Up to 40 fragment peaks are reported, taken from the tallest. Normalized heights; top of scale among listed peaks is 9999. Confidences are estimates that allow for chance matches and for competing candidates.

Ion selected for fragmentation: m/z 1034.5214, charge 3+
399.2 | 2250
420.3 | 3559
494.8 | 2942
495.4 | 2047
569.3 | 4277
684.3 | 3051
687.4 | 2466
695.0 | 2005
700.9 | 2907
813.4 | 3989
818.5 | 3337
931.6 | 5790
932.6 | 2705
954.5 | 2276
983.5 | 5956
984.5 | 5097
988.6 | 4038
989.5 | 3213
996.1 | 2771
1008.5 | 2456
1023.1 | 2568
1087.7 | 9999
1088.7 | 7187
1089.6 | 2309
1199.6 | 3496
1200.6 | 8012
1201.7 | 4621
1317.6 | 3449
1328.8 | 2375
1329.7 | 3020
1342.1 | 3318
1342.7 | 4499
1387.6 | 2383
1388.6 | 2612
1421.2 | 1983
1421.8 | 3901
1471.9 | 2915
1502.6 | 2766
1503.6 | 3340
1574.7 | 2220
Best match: (+304.21)-DPTSLLGVLQAEADSTSEGLEDAVHSR
Reliability: 0.99
Lower-ranked matches: none close
Modified residues: a TMTpro tag on the N-terminus | Elemental formula: C124[13C]7H214N34[15N]2O50 | Calculated monoisotopic mass: 3100.5485 Da | Precursor error: -2.0 ppm | Explained intensity: 59% | Protein: Inverted formin-2 (INF2, Q27J81) | Protein's organism: Homo sapiens | Neutral mass: 3100.542 Da
What each peak is:
mz,ion
399.2,y3 +HSR
569.3,y5 +AV
684.3,y6 +D
813.4,y7 +E
983.5,y9 +GL
1199.6,y11 +SE
1387.6,y13 +ST
1502.6,y14 +D
1008.5,y19^2
1342.1,y26^2
420.3,b1 +(+304.21)-D
818.5,b5
931.6,b6 +L
988.6,b7 +G
494.8,b7^2
1087.7,b8 +V
1328.8,b10 +LQ
1421.2,b25^2
687.4,b4-18
1200.6,b21-18^2 or b9
932.6,b6+i
989.5,b7+i

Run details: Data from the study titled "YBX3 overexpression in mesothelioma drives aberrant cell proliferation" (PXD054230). Organism: Homo sapiens. The study examines changes in RNA-binding proteins in malignant pleural mesothelioma using orthogonal organic phase separation (OOPS). Interfaces (RNA-bound proteins) and inputs (total proteome) of three patient-derived mesothelioma cell lines and healthy primary control cells grown under standard conditions were TMT-multiplexed and analysed, with each deposited result covering all cell lines. Conditions of this sample: material: cultured cells; mixed conditions: mesothelioma patient-derived cell lines 7T, 8T, 13T and healthy primary control cells. The protease used was trypsin. The measurements used Orbitrap Fusion Lumos as the mass spectrometer and CID for fragmentation. The fragment scans are low resolution (about ±0.5 m/z).